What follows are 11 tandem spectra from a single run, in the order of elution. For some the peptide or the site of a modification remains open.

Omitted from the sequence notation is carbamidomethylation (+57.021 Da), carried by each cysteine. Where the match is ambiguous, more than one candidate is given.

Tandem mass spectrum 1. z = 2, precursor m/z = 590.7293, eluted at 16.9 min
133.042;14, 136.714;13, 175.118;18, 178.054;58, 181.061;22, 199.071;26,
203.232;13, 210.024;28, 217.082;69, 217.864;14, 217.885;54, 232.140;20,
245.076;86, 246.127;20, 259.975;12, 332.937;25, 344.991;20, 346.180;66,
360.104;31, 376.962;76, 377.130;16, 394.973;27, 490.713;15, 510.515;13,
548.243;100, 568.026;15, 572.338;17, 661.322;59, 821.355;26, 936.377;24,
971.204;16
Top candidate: DEDCISDNGR (prob. 99%)
Formula: C43H69N15O22S | From protein: Uromodulin (Umod, Q91X17) | Stretches of unproven order: D1-E2, S6-D7
Peaks accounted for:
| m/z | ion |
|---|---|
| 133.042 | imm C(cam) |
| 175.118 | y1 |
| 217.082 | a2 |
| 232.140 | y2 |
| 245.076 | b2 |
| 346.180 | y3 |
| 360.104 | b3 |
| 548.243 | y5 |
| 661.322 | y6 |
| 821.355 | y7 |
| 936.377 | y8 |

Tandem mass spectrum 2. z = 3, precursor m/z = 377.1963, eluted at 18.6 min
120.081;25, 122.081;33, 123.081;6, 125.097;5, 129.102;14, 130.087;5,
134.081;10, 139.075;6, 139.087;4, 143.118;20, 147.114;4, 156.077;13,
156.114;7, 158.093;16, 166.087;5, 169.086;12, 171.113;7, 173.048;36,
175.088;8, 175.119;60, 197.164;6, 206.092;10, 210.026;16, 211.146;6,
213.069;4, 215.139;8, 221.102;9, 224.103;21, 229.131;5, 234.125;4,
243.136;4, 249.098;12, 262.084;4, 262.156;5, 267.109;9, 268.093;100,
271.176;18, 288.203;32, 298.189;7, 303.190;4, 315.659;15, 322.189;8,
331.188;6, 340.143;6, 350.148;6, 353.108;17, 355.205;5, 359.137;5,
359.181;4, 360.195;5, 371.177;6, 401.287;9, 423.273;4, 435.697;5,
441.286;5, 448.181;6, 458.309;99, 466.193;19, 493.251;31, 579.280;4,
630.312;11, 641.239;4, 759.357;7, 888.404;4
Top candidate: KIEEHGNFR (prob. 99%)
Formula: C49H76N16O15 | Stretches of unproven order: K1-I2, G6-N7
Peaks accounted for:
| m/z | ion |
|---|---|
| 120.081 | imm F |
| 158.093 | y1-17 |
| 175.119 | y1 |
| 315.659 | y5(2+) |
| 322.189 | y2 |
| 371.177 | y6-18(2+) |
| 435.697 | y7-18(2+) |
| 493.251 | y4 |
| 630.312 | y5 |
| 759.357 | y6 |
| 888.404 | y7 |

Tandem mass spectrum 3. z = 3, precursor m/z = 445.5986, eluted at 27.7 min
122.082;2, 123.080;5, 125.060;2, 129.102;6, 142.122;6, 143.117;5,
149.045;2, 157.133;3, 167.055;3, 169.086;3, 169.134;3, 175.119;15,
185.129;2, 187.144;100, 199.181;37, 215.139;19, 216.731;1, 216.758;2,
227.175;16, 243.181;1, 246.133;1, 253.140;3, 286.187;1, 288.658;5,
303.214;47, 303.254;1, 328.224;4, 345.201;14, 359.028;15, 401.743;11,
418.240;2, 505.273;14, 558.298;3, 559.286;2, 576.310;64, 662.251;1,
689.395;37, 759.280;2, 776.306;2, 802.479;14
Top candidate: unassigned

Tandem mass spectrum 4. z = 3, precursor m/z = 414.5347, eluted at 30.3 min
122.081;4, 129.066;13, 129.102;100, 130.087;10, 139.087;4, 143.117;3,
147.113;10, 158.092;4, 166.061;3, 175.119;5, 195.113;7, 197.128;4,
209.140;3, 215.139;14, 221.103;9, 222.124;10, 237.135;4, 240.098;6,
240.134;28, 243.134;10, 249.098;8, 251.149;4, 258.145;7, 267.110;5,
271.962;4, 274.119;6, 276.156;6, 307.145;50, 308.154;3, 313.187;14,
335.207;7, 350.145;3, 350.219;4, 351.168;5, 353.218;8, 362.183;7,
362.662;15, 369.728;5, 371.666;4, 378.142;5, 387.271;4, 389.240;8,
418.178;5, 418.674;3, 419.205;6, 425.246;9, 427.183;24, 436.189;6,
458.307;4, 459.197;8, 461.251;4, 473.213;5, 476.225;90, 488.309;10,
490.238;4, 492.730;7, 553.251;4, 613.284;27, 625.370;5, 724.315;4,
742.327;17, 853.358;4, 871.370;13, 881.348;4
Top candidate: EKIEEHGN[Ammonia-loss]FR (prob. 70%)
Peaks accounted for:
| m/z | ion |
|---|---|
| 158.092 | y1-17 |
| 175.119 | y1 |
| 215.139 | int. IE-28 |
| 240.134 | b2-18 |
| 243.134 | int. IE |
| 249.098 | int. EH-18 |
| 258.145 | b2 |
| 267.110 | int. EH |
| 307.145 | y5(2+) |
| 353.218 | b3-18 |
| 362.662 | y6-18(2+) |
| 371.666 | y6(2+) |
| 419.205 | y3 |
| 427.183 | y7-18(2+) |
| 436.189 | y7(2+) |
| 459.197 | y4-17 |
| 476.225 | y4 |
| 492.730 | y8(2+) |
| 613.284 | y5 |
| 724.315 | y6-18 |
| 742.327 | y6 |
| 853.358 | y7-18 |
| 871.370 | y7 |

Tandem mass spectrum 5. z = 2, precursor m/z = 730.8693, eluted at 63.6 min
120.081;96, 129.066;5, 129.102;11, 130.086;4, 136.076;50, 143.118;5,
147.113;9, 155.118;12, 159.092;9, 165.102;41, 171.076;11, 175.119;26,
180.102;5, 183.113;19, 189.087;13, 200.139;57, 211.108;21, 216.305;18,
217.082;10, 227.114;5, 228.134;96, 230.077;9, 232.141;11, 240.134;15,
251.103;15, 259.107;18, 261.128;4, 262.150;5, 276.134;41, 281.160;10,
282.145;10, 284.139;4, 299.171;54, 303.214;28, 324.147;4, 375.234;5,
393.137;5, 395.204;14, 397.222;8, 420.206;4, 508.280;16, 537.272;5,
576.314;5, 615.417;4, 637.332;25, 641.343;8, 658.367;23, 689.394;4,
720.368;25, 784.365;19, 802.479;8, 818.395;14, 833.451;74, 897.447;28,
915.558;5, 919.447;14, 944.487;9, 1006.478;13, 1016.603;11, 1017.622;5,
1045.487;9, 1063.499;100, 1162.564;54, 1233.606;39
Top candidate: NLAVGSTCPWLSR (prob. 99%)
Formula: C63H101N19O19S | From protein: Protein AMBP (Ambp, Q07456) | Stretches of unproven order: N1-L2, P9-W10
Peaks accounted for:
| m/z | ion |
|---|---|
| 159.092 | imm W |
| 171.076 | int. ST-18 |
| 175.119 | y1 |
| 189.087 | int. ST |
| 200.139 | a2 |
| 211.108 | b2-17 |
| 228.134 | b2 |
| 262.150 | y2 |
| 281.160 | b3-18 |
| 282.145 | b3-17 |
| 284.139 | int. PW |
| 299.171 | b3 |
| 375.234 | y3 |
| 397.222 | int. PWL |
| 641.343 | y5-17 |
| 658.367 | y5 |
| 818.395 | y6 |
| 919.447 | y7 |
| 1006.478 | y8 |
| 1045.487 | y9-18 |
| 1063.499 | y9 |
| 1162.564 | y10 |
| 1233.606 | y11 |

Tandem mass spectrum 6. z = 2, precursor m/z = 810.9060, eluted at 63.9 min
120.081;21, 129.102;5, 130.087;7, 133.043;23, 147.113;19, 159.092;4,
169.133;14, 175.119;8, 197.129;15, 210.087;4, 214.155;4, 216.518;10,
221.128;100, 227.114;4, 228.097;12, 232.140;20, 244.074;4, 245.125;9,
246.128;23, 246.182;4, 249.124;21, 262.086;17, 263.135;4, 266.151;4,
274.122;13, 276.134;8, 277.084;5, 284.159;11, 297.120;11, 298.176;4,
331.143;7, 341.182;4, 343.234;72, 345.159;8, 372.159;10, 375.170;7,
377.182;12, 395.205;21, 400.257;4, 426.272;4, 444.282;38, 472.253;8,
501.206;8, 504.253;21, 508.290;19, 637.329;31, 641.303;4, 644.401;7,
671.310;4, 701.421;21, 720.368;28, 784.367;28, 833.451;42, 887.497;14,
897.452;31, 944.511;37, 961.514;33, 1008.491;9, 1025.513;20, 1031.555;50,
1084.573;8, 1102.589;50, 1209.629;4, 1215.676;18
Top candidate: GSTCLASGWGSITPVK (prob. 99%)
Formula: C70H113N19O23S | From protein: Kallikrein-1 (Klk1, P15947) | Stretches of unproven order: G1-C4, S7-G8, S11-I12
Peaks accounted for:
| m/z | ion |
|---|---|
| 129.102 | y1-18 |
| 130.087 | y1-17 |
| 133.043 | imm C(cam) |
| 147.113 | y1 |
| 159.092 | imm W |
| 228.097 | b3-18 |
| 246.182 | y2 |
| 298.176 | int. TPV |
| 331.143 | int. SGW |
| 343.234 | y3 |
| 345.159 | int. CLA |
| 375.170 | int. TCL |
| 426.272 | y4-18 |
| 444.282 | y4 |
| 644.401 | y6 |
| 701.421 | y7 |
| 887.497 | y8 |
| 1031.555 | y10 |
| 1084.573 | y11-18 |
| 1102.589 | y11 |
| 1215.676 | y12 |

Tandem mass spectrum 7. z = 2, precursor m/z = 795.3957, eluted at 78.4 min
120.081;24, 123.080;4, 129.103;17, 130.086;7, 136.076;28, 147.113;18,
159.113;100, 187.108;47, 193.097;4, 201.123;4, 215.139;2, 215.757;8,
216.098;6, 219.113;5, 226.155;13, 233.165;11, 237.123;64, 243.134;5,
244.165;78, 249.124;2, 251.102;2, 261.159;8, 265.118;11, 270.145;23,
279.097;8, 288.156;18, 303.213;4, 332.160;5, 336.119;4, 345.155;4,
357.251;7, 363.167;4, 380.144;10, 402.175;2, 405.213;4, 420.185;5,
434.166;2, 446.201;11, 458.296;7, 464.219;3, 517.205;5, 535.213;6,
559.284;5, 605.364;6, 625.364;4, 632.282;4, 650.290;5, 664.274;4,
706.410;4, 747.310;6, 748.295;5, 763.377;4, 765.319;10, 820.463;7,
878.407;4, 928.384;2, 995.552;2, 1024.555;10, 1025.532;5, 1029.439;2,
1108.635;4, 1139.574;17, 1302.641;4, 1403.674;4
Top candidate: SVTYDGFNTFTIPK (prob. 99%)
Formula: C74H108N16O23 | Stretches of unproven order: S1-V2, G6-F7
Peaks accounted for:
| m/z | ion |
|---|---|
| 120.081 | imm F |
| 129.103 | y1-18 |
| 130.086 | y1-17 |
| 136.076 | imm Y |
| 147.113 | y1 |
| 159.113 | a2 |
| 187.108 | b2 |
| 201.123 | int. VT |
| 215.139 | int. TI |
| 216.098 | int. NT |
| 226.155 | y2-18 |
| 237.123 | int. TY-28 |
| 244.165 | y2 |
| 249.124 | int. TF |
| 251.102 | int. YD-28 |
| 265.118 | int. TY |
| 270.145 | b3-18 |
| 279.097 | int. YD |
| 288.156 | b3 |
| 336.119 | int. YDG |
| 345.155 | int. FNT-18 |
| 357.251 | y3 |
| 363.167 | int. FNT |
| 380.144 | int. TYD |
| 420.185 | int. GFNT |
| 434.166 | int. DGFN |
| 458.296 | y4 |
| 605.364 | y5 |
| 706.410 | y6 |
| 820.463 | y7 |
| 1024.555 | y9 |
| 1139.574 | y10 |
| 1302.641 | y11 |
| 1403.674 | y12 |

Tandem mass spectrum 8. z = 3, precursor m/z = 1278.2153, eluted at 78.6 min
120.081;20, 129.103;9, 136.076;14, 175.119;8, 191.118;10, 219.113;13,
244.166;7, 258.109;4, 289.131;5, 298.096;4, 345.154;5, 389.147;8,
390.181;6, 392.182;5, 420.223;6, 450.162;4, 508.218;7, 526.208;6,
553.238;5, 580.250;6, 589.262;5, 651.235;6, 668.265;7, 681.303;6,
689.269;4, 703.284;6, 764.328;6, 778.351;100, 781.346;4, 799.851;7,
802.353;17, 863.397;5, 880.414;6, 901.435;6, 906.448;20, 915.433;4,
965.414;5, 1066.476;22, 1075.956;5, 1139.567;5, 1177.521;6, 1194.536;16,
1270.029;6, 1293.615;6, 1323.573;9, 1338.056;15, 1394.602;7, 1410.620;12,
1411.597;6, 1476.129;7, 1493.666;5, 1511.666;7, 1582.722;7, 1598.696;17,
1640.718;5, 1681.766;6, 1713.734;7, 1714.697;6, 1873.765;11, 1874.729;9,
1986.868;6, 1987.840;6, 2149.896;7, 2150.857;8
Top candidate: FAGNYDLVYLHCEVYLCDSTSEQCKPTCSGTR isolated at M+2 (prob. 90%)
Formula: C162H244N44O56S4 | From protein: Uromodulin (Umod, Q91X17) | Stretches of unproven order: F1-A2, G3-N4, C12-E13, S29-T31
Peaks accounted for:
| m/z | ion |
|---|---|
| 120.081 | imm F |
| 136.076 | imm Y |
| 175.119 | y1 |
| 191.118 | a2 |
| 219.113 | b2 |
| 258.109 | int. EQ |
| 289.131 | int. CK |
| 298.096 | int. HC |
| 389.147 | int. CEV |
| 390.181 | b4 |
| 392.182 | int. YDL |
| 420.223 | y4 |
| 450.162 | int. GNYD |
| 526.208 | int. HCEV |
| 553.238 | b5 |
| 580.250 | y5 |
| 589.262 | y10-17(2+) |
| 651.235 | b6-17 |
| 668.265 | b6 |
| 681.303 | y6 |
| 764.328 | b7-17 |
| 778.351 | y7 |
| 781.346 | b7 |
| 799.851 | y14(2+) |
| 863.397 | b8-17 |
| 880.414 | b8 |
| 906.448 | y8 |
| 1066.476 | y9 |
| 1177.521 | y10-17 |
| 1194.536 | y10 |
| 1293.615 | b11 |
| 1323.573 | y11 |
| 1338.056 | y22(2+) |
| 1394.602 | y23(2+) |
| 1410.620 | y12 |
| 1476.129 | y24(2+) |
| 1493.666 | y13-18 |
| 1511.666 | y13 |
| 1582.722 | b13 |
| 1598.696 | y14 |
| 1681.766 | b14 |
| 1713.734 | y15 |
| 1873.765 | y16 |
| 1986.868 | y17 |
| 2149.896 | y18 |

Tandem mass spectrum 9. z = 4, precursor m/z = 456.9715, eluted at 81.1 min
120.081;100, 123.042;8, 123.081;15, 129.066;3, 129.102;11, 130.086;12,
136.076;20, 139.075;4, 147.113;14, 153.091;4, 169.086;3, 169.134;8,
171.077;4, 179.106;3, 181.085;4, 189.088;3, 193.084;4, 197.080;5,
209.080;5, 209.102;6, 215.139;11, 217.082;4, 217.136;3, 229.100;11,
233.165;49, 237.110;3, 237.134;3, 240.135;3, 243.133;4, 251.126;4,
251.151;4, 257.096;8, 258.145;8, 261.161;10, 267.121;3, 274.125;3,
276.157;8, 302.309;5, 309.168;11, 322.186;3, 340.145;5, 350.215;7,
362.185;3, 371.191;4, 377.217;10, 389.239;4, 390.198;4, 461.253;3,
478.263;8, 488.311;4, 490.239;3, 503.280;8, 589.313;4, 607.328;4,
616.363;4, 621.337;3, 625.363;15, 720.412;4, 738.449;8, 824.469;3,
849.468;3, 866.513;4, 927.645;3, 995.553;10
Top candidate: TDYDNFLMAHLINEK isolated at M+1 (prob. 99%)
Formula: C81H122N20O26S | Stretches of unproven order: T1-D2, Y3-L7
Peaks accounted for:
| m/z | ion |
|---|---|
| 120.081 | imm F |
| 129.102 | y1-18 |
| 130.086 | y1-17 |
| 136.076 | imm Y |
| 147.113 | y1 |
| 189.088 | a2 |
| 217.082 | b2 |
| 258.145 | y2-18 |
| 276.157 | y2 |
| 322.186 | int. AHL |
| 340.145 | int. MAH |
| 377.217 | y6(2+) |
| 390.198 | y3 |
| 478.263 | y8(2+) |
| 503.280 | y4 |
| 616.363 | y5 |
| 824.469 | y7 |

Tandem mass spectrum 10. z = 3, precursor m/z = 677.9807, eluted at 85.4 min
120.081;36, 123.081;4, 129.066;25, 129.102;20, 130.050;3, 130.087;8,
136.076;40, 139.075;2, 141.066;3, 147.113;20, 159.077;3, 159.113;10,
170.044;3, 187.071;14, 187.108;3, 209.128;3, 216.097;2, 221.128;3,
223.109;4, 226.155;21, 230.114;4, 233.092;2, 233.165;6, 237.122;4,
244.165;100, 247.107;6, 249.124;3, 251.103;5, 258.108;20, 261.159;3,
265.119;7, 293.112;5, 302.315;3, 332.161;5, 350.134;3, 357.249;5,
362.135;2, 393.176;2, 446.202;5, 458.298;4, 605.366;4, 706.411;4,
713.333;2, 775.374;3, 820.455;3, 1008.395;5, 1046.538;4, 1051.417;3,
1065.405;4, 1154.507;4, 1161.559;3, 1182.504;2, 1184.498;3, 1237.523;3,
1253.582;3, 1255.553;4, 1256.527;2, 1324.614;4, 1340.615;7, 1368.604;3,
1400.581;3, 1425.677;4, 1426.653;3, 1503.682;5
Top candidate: AGEYSVTYDGFNTFTIPK with a sodium ion in place of a proton (+21.982 Da); the site is not settled (prob. 90%)
Peaks accounted for:
| m/z | ion |
|---|---|
| 120.081 | imm F |
| 129.066 | b2 |
| 129.102 | y1-18 |
| 130.087 | y1-17 |
| 136.076 | imm Y |
| 147.113 | y1 |
| 159.077 | int. GE-28 |
| 159.113 | int. SV-28 |
| 187.071 | int. GE |
| 187.108 | int. SV |
| 216.097 | int. NT |
| 221.128 | int. TF-28 |
| 223.109 | int. YS-28 |
| 226.155 | y2-18 |
| 230.114 | a3 |
| 233.092 | int. YS-18 |
| 237.122 | int. TY-28 |
| 244.165 | y2 |
| 247.107 | int. TY-18 |
| 249.124 | int. TF |
| 251.103 | int. YS |
| 258.108 | b3 |
| 265.119 | int. TY |
| 293.112 | int. EY |
| 350.134 | int. GEY |
| 357.249 | y3 |
| 458.298 | y4 |
| 605.366 | y5 |
| 706.411 | y6 |
| 713.333 | y12(2+) |
| 820.455 | y7 |
| 1008.395 | b9 |
| 1065.405 | b10 |
| 1161.559 | y10 |
| 1324.614 | y11 |
| 1425.677 | y12 |

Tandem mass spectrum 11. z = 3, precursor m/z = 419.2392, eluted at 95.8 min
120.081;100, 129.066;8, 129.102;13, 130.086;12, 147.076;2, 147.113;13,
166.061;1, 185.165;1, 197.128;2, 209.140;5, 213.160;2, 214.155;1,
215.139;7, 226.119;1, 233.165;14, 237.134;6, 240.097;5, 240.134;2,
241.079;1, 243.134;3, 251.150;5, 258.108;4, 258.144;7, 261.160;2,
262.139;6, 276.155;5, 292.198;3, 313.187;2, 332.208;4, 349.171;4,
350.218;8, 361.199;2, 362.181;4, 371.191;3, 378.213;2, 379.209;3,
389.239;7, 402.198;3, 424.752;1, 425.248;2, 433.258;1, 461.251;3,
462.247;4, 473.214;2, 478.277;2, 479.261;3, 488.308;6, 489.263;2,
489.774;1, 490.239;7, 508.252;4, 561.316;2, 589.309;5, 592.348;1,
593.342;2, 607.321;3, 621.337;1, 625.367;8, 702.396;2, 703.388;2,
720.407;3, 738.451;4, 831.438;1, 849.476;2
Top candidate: FLEQIHVLEK (prob. 99%)
Formula: C59H94N14O16 | Stretches of unproven order: F1-L2, E3-Q4
Peaks accounted for:
| m/z | ion |
|---|---|
| 120.081 | imm F |
| 129.102 | y1-18 |
| 130.086 | y1-17 |
| 147.113 | y1 |
| 185.165 | int. VL-28 |
| 209.140 | int. HV-28 |
| 213.160 | int. VL |
| 215.139 | int. LE-28 |
| 233.165 | a2 |
| 237.134 | int. HV |
| 240.097 | int. EQ-18 |
| 243.134 | int. LE |
| 251.150 | int. IH |
| 258.108 | int. EQ |
| 258.144 | y2-18 |
| 261.160 | b2 |
| 276.155 | y2 |
| 313.187 | y5(2+) |
| 350.218 | int. IHV |
| 371.191 | int. LEQ |
| 379.209 | int. QIH |
| 389.239 | y3 |
| 424.752 | y7-18(2+) |
| 425.248 | y7-17(2+) |
| 478.277 | int. QIHV |
| 479.261 | int. HVLE |
| 488.308 | y4 |
| 508.252 | int. EQIH |
| 625.367 | y5 |
| 738.451 | y6 |

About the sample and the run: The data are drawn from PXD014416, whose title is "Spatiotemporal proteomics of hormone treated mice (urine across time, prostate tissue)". Sample origin: Mus musculus. Sample conditions: material: urine; treatment: untreated (before hormone pellet); time: 0 weeks. Protein digestion was performed with trypsin. Precursors were fragmented using HCD; instrument: Q Exactive.